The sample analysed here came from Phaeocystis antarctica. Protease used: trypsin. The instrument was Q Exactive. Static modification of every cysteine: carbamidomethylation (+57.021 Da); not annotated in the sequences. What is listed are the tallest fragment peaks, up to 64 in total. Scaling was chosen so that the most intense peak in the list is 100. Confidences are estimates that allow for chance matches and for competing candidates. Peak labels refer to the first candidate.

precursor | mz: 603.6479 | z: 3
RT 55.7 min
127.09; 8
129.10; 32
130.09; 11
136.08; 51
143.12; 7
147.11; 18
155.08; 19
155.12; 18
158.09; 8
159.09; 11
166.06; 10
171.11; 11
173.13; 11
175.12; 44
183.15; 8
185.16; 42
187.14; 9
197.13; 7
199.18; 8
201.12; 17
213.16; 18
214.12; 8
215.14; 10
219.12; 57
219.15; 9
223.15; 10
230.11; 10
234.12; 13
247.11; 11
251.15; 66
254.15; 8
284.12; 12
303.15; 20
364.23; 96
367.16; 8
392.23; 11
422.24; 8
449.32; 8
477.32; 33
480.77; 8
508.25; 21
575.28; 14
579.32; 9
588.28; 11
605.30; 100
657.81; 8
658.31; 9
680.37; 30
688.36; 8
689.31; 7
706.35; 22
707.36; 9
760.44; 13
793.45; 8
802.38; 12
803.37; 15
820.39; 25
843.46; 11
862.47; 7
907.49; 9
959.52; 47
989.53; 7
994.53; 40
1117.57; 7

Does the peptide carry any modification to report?
No.

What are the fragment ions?
175.12 [y1 +R] | 508.25 [y4 +GFE] | 605.30 [y5 +P] | 303.15 [y5++] | 706.35 [y6 +T] | 820.39 [y7 +N] | 251.15 [b2 +LH] | 364.23 [b3 +L] | 477.32 [b4 +I] | 760.44 [b7 +PGE] | 158.09 [y1-NH3] | 588.28 [y5-NH3] | 802.38 [y7-H2O] | 803.37 [y7-NH3] | 657.81 [y12-H2O++] | 422.24 [b8-H2O++] | 223.15 [a2] | 449.32 [a4] | 127.09 [int(PG-CO)] | 155.08 [int(PG)] | 230.11 [int(TQ)] | 284.12 [int(PGE)] | 658.31 [y12-H2O++ iso1]

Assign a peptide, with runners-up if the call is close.
LHLIPGETQNTPGFER, 99%

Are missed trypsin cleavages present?
There are none.

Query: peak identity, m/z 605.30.
For m/z 605.30, the assignment is y5: the last 5 residues (PGFER), charge 1+.

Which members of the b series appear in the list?
b2, b3, b4 and b7.